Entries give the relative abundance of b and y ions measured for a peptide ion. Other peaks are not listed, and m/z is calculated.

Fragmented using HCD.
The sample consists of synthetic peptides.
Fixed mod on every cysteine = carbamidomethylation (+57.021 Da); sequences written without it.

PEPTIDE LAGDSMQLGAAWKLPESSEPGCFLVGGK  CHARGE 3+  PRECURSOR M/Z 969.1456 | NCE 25
147.113 20 y1
185.128 226 b2
204.134 29 y2
242.150 64 b3
261.156 247 y3
357.177 150 b4
360.224 160 y4
444.209 48 b5
467.744 192 y9^2
473.308 63 y5
575.249 117 b6
620.377 52 y6
703.308 202 b7
721.877 82 b14^2
732.345 440 y14^2
780.407 43 y7
788.887 84 y15^2
816.392 144 b8
834.924 20 b16^2
837.429 63 y8
852.935 152 y16^2
873.413 34 b9
921.956 23 b18^2
934.482 999 y9
944.451 74 b10
945.975 112 y17^2
981.493 115 y18^2
986.478 39 b19^2
1015.488 139 b11
1017.012 61 y19^2
1045.522 444 y20^2
1063.515 91 b21^2
1063.524 91 y10
1102.064 223 y21^2
1150.556 114 y11
1166.094 170 y22^2
1201.567 121 b12
1231.614 75 y23^2
1237.588 161 y12
1275.130 87 y24^2
1329.662 62 b13
1332.643 27 y25^2
1361.154 149 y26^2
1366.631 90 y13
1396.673 59 y27^2
1442.746 178 b14
1463.683 685 y14
1576.768 113 y15
1704.863 21 y16

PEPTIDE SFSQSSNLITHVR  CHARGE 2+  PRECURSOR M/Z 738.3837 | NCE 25
175.119 180 y1
235.108 299 b2
274.187 146 y2
322.140 88 b3
411.246 249 y3
450.198 54 b4
470.272 12 y8^2
512.294 666 y4
513.788 52 y9^2
537.230 85 b5
577.817 193 y10^2
601.794 4 b11^2
621.333 999 y11^2
624.262 12 b6
625.378 352 y5
694.868 93 y12^2
851.389 116 b8
852.505 193 y7
939.537 333 y8
964.473 55 b9
1026.569 516 y9
1065.521 24 b10
1154.628 96 y10
1202.580 43 b11
1241.660 188 y11
1301.648 67 b12

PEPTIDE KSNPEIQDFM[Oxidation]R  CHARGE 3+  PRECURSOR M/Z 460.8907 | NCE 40
175.119 750 y1
216.134 73 b2
278.640 26 b5^2
322.154 202 y2
330.177 999 b3
427.230 329 b4
469.223 328 y3
556.273 843 b5
583.269 24 y9^2
584.250 444 y4
669.357 153 b6
712.308 216 y5
825.392 37 y6

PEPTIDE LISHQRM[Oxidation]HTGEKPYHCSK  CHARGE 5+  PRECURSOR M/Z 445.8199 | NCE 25
147.113 74 y1
227.175 453 b2
234.145 77 y2
266.121 85 y4^2
374.194 79 b9^3
394.175 194 y3
396.179 356 y6^2
402.857 358 y10^3
510.264 120 b8^2
524.748 999 y8^2
531.234 337 y4
549.589 109 y13^3
553.258 328 y9^2
592.275 533 y14^3
603.782 245 y10^2
637.962 139 y15^3
666.972 225 y16^3
791.350 175 y6

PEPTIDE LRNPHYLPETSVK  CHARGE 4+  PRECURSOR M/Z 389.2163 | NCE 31
147.113 322 y1
167.110 8 y3^2
217.634 12 y4^2
246.181 131 y2
270.192 14 b2
309.677 511 b5^2
333.213 206 y3
384.235 61 b3
391.209 999 b6^2
434.261 342 y4
447.751 679 b7^2
481.288 32 b4
496.277 9 b8^2
560.799 29 b9^2
563.304 35 y5
618.347 379 b5
781.410 84 b6
894.494 86 b7

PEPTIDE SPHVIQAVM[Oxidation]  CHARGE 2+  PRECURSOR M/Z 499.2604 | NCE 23
166.053 999 y1
185.092 4 b2
265.122 173 y2
322.151 10 b3
331.685 5 b6^2
336.159 68 y3
367.203 77 b7^2
407.218 16 y7^2
416.737 72 b8^2
421.219 48 b4
464.217 49 y4
534.303 71 b5
577.301 12 y5
662.362 111 b6
676.370 2 y6
733.399 363 b7
832.468 838 b8

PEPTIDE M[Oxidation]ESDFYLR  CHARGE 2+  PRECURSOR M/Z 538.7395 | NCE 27
175.119 235 y1
277.085 486 b2
288.203 344 y2
299.671 37 y4^2
357.184 2 y5^2
364.117 105 b3
400.701 8 y6^2
451.266 453 y3
465.222 6 y7^2
479.144 77 b4
598.335 365 y4
626.213 16 b5
713.362 323 y5
789.276 11 b6
800.394 999 y6
902.360 6 b7
929.436 183 y7

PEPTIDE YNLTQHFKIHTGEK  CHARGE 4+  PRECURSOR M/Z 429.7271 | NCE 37
147.113 533 y1
278.114 285 b2
286.145 231 y5^2
333.177 532 y3
342.687 33 y6^2
366.201 37 y9^3
406.735 40 y7^2
434.225 999 y4
480.265 175 y12^3
480.269 175 y8^2
548.799 468 y9^2
571.283 747 y5
663.352 206 y11^2
684.367 463 y6
812.462 340 y7
959.531 334 y8
1096.590 172 y9